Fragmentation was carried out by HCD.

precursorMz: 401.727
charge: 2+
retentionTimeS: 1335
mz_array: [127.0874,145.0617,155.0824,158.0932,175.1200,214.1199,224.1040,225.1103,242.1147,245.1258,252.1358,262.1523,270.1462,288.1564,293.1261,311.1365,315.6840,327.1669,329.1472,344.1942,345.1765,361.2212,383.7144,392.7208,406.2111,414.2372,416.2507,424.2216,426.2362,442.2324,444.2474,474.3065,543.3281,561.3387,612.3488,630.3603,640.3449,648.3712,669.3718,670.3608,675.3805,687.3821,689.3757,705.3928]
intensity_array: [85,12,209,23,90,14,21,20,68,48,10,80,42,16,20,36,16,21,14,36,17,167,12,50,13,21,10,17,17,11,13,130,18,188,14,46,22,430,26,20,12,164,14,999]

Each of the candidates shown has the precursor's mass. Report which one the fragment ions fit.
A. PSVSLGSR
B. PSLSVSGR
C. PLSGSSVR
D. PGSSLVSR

Option D.

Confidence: confident
Ions assigned: a2 127.0874 | GS internal 145.0617 | b2 155.0824 | y1-17 158.0932 | y1 175.1200 | a3 214.1199 | b3-18 224.1040 | b3 242.1147 | y2-17 245.1258 | y2 262.1523 | SSL-18 internal 270.1462 | SSL internal 288.1564 | b4-18 311.1365 | y6-18^2+ 315.6840 | b4 329.1472 | y3-17 344.1942 | GSSL internal 345.1765 | y3 361.2212 | precursor-18^2+ 392.7208 | a5 414.2372 | b5-18 424.2216 | b5 442.2324 | y4 474.3065 | y5-18 543.3281 | y5 561.3387 | y6-18 630.3603 | y6 648.3712 | y7-18 687.3821 | y7 705.3928